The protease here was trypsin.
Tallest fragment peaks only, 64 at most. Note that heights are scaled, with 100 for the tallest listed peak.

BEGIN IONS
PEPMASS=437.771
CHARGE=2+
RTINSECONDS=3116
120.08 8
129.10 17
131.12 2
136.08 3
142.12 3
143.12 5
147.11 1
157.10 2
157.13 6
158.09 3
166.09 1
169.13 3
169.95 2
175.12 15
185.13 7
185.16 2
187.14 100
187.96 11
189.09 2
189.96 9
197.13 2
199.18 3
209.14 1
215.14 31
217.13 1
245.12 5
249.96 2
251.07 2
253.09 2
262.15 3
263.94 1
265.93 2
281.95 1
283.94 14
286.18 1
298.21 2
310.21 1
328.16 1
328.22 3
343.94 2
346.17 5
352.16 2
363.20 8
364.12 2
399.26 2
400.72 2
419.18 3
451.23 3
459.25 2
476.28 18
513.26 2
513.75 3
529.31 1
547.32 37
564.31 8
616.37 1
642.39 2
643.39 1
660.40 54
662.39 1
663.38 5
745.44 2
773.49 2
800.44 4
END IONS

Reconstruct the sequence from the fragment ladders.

The precursor ion (m/z 437.771, charge 2+) has a neutral mass of 873.527 Da.

y-ion series, C-terminus onward, starting at 19.018 (water plus a proton):
y1 175.12: +156.10 = R
y2 262.15: +87.03 = S
y3 363.20: +101.05 = T
y4 476.28: +113.08 = L/I
y5 547.32: +71.04 = A
y6 660.40: +113.08 = L/I
y7 773.49: +113.09 = L/I
Spacing between the final y ion and MH+: 101.04 = T

Starting from a proton (1.007), the b series reads from the N-terminus:
b2 215.14: +214.13 = a gap that may be L/I + T (this step gives no order)
b3 328.22: +113.08 = L/I
b4 399.26: +71.04 = A

We match the spectrum to TLLALTSR, calculated mass 873.528 Da. The mass differences alone cannot distinguish L from I.

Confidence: confident, 99%
Fragment assignments: 175.12 = y1; 262.15 = y2; 363.20 = y3; 476.28 = y4; 547.32 = y5; 660.40 = y6; 773.49 = y7; 215.14 = b2; 328.22 = b3; 399.26 = b4; 158.09 = y1-NH3; 245.12 = y2-NH3; 346.17 = y3-NH3; 459.25 = y4-NH3; 529.31 = y5-H2O; 642.39 = y6-H2O; 197.13 = b2-H2O; 310.21 = b3-H2O; 187.14 = a2; 157.13 = internal LA-CO; 185.13 = internal LA; 189.09 = internal TS; 286.18 = internal ALT; 298.21 = internal LLA
Likely co-fragmented peptide: GVIQDHVLFER, charge 3, m/z 438.24; its peaks: 157.10 = b2; 451.23 = y3; 564.31 = y4; 663.38 = y5; 800.44 = y6